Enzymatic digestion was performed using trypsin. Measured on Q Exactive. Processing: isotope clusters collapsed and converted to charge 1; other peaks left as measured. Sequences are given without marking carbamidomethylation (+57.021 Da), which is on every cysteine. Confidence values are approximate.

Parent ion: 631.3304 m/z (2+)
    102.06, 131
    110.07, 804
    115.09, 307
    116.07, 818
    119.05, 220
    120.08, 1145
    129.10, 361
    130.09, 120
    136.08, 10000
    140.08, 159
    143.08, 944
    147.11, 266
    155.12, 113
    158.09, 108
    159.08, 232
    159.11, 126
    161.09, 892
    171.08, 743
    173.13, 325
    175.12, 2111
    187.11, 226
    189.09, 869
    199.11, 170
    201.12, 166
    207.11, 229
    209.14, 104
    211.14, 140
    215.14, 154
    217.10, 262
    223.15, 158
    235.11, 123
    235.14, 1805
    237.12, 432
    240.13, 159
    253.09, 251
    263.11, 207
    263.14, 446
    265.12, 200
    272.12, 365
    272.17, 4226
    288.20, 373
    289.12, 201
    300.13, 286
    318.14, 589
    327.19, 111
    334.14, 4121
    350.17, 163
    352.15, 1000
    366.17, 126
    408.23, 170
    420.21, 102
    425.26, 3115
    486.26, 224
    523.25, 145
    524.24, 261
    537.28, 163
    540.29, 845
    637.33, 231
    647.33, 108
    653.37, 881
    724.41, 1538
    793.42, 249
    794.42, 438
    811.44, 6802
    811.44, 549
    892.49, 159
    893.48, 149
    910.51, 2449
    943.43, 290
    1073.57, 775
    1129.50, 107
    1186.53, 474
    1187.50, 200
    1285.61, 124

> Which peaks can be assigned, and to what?
y1 +R = 175.12, y2 +I = 288.20, y3 +H = 425.26, y4 +D = 540.29, y5 +I = 653.37, y5^2+ = 327.19, y6 +A = 724.41, y7 +S = 811.44, y8 +V = 910.51, y9 +Y = 1073.57, y9^2+ = 537.28, b2 +ST = 189.09, b3 +Y = 352.15, y1-NH3 = 158.09, y3-NH3 = 408.23, y7-NH3 = 794.42, y8-H2O = 892.49, y8-NH3 = 893.48, b2-H2O = 171.08, b3-H2O = 334.14, a2 = 161.09, int SA = 159.08, int VS-CO = 159.11, int VS = 187.11, int YV-CO = 235.14, int TY-CO = 237.12, int DH = 253.09, int YV = 263.14, int TY = 265.12, int YVS = 350.17, immonium H = 110.07, immonium Y = 136.08

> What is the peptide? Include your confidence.
STYVSAIDHIR, 99%

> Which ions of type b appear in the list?
b2 and b3.

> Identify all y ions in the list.
y1, y2, y3, y4, y5, y6, y7, y8 and y9.

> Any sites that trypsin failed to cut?
None present.

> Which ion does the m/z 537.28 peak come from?
m/z 537.28 corresponds to y9^2+, i.e. the last 9 residues (YVSAIDHIR), charge 2+.